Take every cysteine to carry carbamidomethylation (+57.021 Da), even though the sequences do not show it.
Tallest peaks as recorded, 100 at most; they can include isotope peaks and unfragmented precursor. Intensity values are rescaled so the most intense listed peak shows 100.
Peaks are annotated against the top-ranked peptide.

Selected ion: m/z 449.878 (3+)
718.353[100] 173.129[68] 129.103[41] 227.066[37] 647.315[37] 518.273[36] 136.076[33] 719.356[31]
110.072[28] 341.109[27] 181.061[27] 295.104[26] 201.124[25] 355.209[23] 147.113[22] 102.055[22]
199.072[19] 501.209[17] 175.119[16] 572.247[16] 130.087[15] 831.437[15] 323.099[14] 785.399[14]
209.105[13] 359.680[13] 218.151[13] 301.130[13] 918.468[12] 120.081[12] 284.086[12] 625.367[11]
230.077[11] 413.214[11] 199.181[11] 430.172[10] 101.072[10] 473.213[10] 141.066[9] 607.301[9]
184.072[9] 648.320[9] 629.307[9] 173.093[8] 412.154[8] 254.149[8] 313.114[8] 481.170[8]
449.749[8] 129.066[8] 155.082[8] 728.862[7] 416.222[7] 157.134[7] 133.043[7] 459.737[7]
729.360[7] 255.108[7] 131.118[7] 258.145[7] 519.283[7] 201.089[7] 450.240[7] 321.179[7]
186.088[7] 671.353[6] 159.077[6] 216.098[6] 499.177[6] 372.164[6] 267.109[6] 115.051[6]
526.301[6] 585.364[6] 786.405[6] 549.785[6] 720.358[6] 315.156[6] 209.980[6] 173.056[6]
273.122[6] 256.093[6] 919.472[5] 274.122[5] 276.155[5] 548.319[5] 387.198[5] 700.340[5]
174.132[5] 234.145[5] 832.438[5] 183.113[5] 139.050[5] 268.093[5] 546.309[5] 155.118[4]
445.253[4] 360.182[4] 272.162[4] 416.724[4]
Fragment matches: 101.07 [internal GA-CO], 102.06 [a1], 110.07 [imm H], 115.05 [internal GG], 129.07 [internal GA], 129.10 [y1-H2O], 130.09 [y1-NH3], 136.08 [imm Y], 141.07 [internal AS-H2O], 147.11 [y1], 159.08 [internal AS], 173.06 [internal DG], 173.09 [internal AE-CO], 186.09 [internal GGA], 201.09 [internal AE], 201.12 [y2-NH3], 209.11 [internal HA], 216.10 [internal GAS], 218.15 [y2], 227.07 [b2-H2O], 230.08 [internal DGG], 254.15 [internal ASL-H2O], 272.16 [internal ASL], 273.12 [internal GGAS], 284.09 [b3-H2O], 301.13 [internal YH], 315.16 [y5-H2O^2], 341.11 [b4-H2O], 355.21 [y3], 359.68 [y6^2], 360.18 [y6^2+i], 372.16 [internal YHA], 416.22 [y7^2], 416.72 [y7^2+i], 430.17 [internal EYH], 459.74 [y8^2], 499.18 [b6-H2O], 501.21 [internal AEYH], 518.27 [y4], 629.31 [y5-H2O], 647.32 [y5], 648.32 [y5+i], 700.34 [y6-H2O], 718.35 [y6], 719.36 [y6+i], 720.36 [y6+2i], 831.44 [y7], 832.44 [y7+i], 918.47 [y8], 919.47 [y8+i]
Putative peptide: EDGGASLAEYHAK
Reliability: high, 99%
Mods: none
Monoisotopic mass: 1346.6103 Da
Share of listed intensity explained: 61%
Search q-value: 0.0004
Observed mass: 1346.612 Da

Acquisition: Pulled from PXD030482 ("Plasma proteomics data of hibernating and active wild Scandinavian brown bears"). Species: Ursus arctos arctos. Sample conditions: material: blood plasma (EDTA); extract: 50K MWCO filter permeate. Proteolytic enzyme: trypsin. Mass spectrometer Q Exactive HF, fragmentation HCD.